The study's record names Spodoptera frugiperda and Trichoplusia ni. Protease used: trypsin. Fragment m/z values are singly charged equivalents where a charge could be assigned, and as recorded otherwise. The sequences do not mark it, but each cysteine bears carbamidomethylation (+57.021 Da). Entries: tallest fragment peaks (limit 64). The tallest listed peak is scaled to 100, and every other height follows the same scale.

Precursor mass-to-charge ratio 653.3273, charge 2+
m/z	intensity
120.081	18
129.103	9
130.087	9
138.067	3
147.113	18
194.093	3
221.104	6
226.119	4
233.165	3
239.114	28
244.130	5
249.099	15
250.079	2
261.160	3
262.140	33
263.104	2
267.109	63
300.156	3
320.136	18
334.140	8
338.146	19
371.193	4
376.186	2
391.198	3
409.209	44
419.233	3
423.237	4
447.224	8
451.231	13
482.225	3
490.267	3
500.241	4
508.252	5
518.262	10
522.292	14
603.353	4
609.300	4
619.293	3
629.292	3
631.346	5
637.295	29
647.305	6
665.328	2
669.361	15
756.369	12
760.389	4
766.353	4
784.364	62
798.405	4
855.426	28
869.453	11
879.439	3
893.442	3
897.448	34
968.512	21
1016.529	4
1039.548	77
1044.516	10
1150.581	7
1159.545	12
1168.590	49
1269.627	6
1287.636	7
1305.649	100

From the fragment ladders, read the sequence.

The precursor sits at m/z 653.3273 with charge 2+, so the neutral mass is 1304.640 Da.

The y ladder begins at 19.018 (water plus a proton) and is read from the C-terminus:
y1 147.113: +128.095 = K
y2 262.140: +115.027 = D
y3 409.209: +147.069 = F
y4 522.292: +113.083 = L/I
y5 669.361: +147.069 = F
y6 798.405: +129.044 = E
y7 855.426: +57.021 = G
y8 968.512: +113.086 = L/I
y9 1039.548: +71.036 = A
y10 1168.590: +129.042 = E
Gap from the last y ion to MH+: 137.06 = H

Here is the b series, read from the N-terminus and starting from a proton (1.007):
b2 267.109: +266.102 = perhaps E + H (order unknown)
b3 338.146: +71.037 = A
b4 451.231: +113.085 = L/I
b5 508.252: +57.021 = G
b6 637.295: +129.043 = E
b7 784.364: +147.069 = F
b8 897.448: +113.084 = L/I
b9 1044.516: +147.068 = F
b10 1159.545: +115.029 = D
From the final b ion to the whole peptide (MH+ minus water): 128.09 = K

The peptide comes out as HEALGEFIFDK, calculated mass 1304.640 Da. Telling L from I takes more than these masses.

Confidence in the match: 99%
Peaks accounted for:
y1+: 147.113
y2+: 262.140
y3+: 409.209
y4+: 522.292
y5+: 669.361
y6+: 798.405
y7+: 855.426
y8+: 968.512
y9+: 1039.548
y10+: 1168.590
b2+: 267.109
b3+: 338.146
b4+: 451.231
b5+: 508.252
b6+: 637.295
b7+: 784.364
b8+: 897.448
b9+: 1044.516
b10+: 1159.545
y1-H2O+: 129.103
y1-NH3+: 130.087
y2-H2O+: 244.130
y3-H2O+: 391.198
y10-H2O+: 1150.581
b2-H2O+: 249.099
b3-H2O+: 320.136
b7-H2O+: 766.353
b8-H2O+: 879.439
a2+: 239.114
a4+: 423.237
a6+: 609.300
a7+: 756.369
a8+: 869.453
a9+: 1016.529
precursor+: 1305.649
FI-CO internal: 233.165
FI internal: 261.160
FD internal: 263.104
LGE internal: 300.156
GEF internal: 334.140
EALG internal: 371.193
IFD internal: 376.186
LGEF internal: 447.224
imm F: 120.081